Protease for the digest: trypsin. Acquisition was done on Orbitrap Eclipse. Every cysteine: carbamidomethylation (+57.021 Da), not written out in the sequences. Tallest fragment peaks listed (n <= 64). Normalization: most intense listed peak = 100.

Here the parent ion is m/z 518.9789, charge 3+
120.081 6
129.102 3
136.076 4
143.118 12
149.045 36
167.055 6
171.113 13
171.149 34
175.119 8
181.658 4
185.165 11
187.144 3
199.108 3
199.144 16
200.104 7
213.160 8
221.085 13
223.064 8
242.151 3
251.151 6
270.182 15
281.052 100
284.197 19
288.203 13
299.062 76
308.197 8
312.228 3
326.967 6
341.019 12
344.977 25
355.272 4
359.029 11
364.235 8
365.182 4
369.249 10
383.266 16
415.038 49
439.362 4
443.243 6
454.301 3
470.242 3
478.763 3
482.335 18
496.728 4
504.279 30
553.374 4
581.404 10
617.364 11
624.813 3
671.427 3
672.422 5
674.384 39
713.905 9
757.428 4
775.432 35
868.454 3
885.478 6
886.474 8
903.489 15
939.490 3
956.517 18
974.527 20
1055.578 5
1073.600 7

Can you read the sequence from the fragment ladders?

The precursor appears at m/z 518.9789 with charge 3+; its neutral mass is 1553.915 Da.

y series, C-terminal end first, starting from the mass of water plus a proton (19.018):
y1 175.119: +156.101 = R
y2 288.203: +113.084 = L/I
y4 504.279: +216.076 = a gap that fits D + T, or E + S (order open)
y5 617.364: +113.085 = L/I
y6 674.384: +57.020 = G
y7 775.432: +101.048 = T
y8 903.489: +128.057 = Q
y9 974.527: +71.038 = A
y10 1073.600: +99.073 = V
Delta (MH+ - last y): 481.32 = a gap (residues unknown)

Beginning at a proton (1.007), read the b ions from the N-terminus:
b2 199.144: +198.137 = a gap consistent with V + V
b3 270.182: +71.038 = A
b4 369.249: +99.067 = V
b5 482.335: +113.086 = L/I
b6 581.404: +99.069 = V

Sequence with mass gaps: [198.137]AVLVAQTGL[216.076]LR. Mass does not tell L from I, so L stands for either.

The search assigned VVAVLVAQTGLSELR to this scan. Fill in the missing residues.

- VV: calculated 198.137, observed 198.137
- SE: calculated 216.075, observed 216.076
Total: 1553.914 Da calculated, 1553.915 Da from the precursor.

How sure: 99%
Marked peaks:
171.149 → a2
175.119 → y1
199.144 → b2
270.182 → b3
284.197 → int. AVL
288.203 → y2
312.228 → int. VLV
369.249 → b4
383.266 → int. VAVL
443.243 → y8-H2O++
478.763 → y9-H2O++
482.335 → b5
504.279 → y4
581.404 → b6
617.364 → y5
674.384 → y6
757.428 → y7-H2O
775.432 → y7
885.478 → y8-H2O
886.474 → y8-NH3
903.489 → y8
956.517 → y9-H2O
974.527 → y9
1055.578 → y10-H2O
1073.600 → y10